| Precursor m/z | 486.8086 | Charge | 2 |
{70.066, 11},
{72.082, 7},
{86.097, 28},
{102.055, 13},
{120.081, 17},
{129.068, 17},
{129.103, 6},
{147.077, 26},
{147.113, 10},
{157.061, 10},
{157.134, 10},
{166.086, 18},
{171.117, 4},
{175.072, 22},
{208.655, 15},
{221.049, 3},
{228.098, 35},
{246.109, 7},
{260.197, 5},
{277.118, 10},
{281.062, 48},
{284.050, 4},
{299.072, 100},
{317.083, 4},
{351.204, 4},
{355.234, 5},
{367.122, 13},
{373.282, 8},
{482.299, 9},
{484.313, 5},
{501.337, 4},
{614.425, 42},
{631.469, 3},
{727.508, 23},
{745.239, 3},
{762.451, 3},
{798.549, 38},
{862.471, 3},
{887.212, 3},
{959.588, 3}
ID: TGSIQILIK - 0.75; else TGSIIQLIK - 0.20
Fragment ions (top candidate): 147.11 y1+ | 260.20 y2+ | 373.28 y3+ | 614.43 y5+ | 727.51 y6+ | 246.11 b3+ | 129.10 y1-H2O+ | 228.10 b3-H2O+ | 355.23 int IQI | 86.10 immonium L/I

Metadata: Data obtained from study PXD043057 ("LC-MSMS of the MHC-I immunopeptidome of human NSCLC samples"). The sample under study is from Homo sapiens. Sample conditions: material: lung tumor tissue; clinical group: non-small cell lung carcinoma; extract: MHC class I immunoprecipitation (W6/32), eluted peptides. Protease treatment was omitted before the peptides were measured. Spectra were acquired on orbitrap.